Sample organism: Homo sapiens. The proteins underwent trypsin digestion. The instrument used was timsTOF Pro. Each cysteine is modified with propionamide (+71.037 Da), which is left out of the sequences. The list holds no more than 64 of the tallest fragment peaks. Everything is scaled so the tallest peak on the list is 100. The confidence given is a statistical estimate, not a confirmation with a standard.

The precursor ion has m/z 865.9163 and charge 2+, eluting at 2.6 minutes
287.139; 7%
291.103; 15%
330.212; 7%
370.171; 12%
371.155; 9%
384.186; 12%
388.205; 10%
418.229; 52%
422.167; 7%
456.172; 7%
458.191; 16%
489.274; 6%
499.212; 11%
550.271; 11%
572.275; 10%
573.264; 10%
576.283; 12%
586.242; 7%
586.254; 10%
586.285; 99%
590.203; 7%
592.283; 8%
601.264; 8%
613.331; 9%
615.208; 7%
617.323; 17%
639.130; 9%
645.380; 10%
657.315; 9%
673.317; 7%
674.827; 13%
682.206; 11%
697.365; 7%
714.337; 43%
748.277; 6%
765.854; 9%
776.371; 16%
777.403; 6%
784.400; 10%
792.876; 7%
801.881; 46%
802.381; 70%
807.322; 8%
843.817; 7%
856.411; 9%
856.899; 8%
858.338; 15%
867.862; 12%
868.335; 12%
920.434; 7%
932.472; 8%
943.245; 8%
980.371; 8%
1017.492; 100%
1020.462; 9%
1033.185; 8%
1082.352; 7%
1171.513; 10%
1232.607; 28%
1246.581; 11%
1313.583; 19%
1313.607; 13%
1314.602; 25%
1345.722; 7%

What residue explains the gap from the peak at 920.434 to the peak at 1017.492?
Observed 97.058, residue mass 97.053, matched to proline (P).

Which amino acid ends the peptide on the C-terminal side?
K (lysine).

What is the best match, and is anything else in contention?
- GAPASDSKPGSSEAAPSSK (0.99)

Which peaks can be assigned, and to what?
- 371.155: internal PASD
- 384.186: b5+
- 418.229: y4+
- 489.274: y5+
- 499.212: b6+
- 586.242: b7+
- 586.254: b13++
- 586.285: internal PASDSK
- 657.315: b15++
- 714.337: b8+
- 776.371: y8+
- 792.876: b18++
- 801.881: y17++
- 802.381: y17++ M+1
- 856.899: precursor-H2O++
- 920.434: y10+
- 1017.492: y11+
- 1171.513: b13+
- 1232.607: y13+
- 1313.607: b15+